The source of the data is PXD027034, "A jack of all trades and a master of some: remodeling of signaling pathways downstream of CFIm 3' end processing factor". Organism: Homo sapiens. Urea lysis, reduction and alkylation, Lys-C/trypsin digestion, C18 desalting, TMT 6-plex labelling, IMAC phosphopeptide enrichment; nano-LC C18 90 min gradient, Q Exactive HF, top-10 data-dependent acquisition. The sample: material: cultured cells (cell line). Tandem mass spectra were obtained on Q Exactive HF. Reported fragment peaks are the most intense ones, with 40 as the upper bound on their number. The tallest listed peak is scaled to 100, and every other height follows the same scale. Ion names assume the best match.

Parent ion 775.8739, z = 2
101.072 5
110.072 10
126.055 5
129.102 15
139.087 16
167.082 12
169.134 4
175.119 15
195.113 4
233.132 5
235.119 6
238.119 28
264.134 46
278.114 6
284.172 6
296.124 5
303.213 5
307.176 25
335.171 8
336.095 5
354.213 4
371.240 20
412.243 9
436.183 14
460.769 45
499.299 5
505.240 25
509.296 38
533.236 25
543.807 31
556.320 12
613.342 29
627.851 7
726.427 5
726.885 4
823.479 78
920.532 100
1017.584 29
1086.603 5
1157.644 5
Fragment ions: none made
Shortlist: no reliable match
Neutral mass: 1549.733 Da